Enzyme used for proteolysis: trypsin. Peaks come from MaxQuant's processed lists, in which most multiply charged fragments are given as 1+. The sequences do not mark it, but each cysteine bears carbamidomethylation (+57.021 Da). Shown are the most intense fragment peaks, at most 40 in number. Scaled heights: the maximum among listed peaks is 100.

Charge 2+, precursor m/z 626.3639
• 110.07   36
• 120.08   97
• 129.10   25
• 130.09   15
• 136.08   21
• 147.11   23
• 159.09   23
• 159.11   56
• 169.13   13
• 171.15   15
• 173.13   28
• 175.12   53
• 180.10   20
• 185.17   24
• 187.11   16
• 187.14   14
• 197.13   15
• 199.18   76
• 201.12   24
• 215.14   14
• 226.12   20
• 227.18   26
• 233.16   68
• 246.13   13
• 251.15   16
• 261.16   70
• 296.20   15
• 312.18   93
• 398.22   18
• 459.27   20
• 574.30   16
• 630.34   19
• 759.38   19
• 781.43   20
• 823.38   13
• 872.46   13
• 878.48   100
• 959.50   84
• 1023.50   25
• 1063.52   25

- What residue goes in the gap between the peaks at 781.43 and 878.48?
  gap=97.05; residue=proline (P); residue mass=97.05

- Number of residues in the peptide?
  11 amino acid residues.

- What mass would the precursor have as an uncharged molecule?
  Neutral mass = 2 × (m/z − 1.00728) = 1250.713 Da.

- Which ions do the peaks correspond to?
  110.07 [imm. H]; 120.08 [imm. F]; 175.12 [y1]; 199.18 [LI-CO internal]; 226.12 [PGA internal]; 227.18 [LI internal]; 233.16 [a2]; 261.16 [b2]; 312.18 [y2]; 781.43 [y7]; 878.48 [y8]

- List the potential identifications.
  FLIPGALIDHR, probability 99%